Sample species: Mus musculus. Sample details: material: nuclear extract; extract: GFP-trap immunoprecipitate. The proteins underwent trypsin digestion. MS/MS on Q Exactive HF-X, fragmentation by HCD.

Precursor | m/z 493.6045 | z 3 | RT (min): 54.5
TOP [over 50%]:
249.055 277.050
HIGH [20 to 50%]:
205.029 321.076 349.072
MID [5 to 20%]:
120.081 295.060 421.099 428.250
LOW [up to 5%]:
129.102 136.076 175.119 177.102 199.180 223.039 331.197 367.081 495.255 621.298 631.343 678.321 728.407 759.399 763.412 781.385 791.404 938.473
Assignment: SRYVDGLFLPPSK
Estimated confidence: 90%
Molecular formula: C69H107N17O19
Precursor error: -0.8 ppm
Share of listed intensity explained: 11%
Cleavages seen: 6 of 12
Source protein: Zinc finger CCCH domain-containing protein 11A (Zc3h11a, Q6NZF1)
Species: Mus musculus
Precursor neutral mass: 1477.792 Da
Order not fixed by the main ion series: S1-D5, P11-K13
Peak assignments:
  120.081 imm(F)
  129.102 y1-H2O
  136.076 imm(Y)
  331.197 y3
  428.250 y4
  621.298 b5
  678.321 b6
  763.412 a7
  791.404 b7
  938.473 b8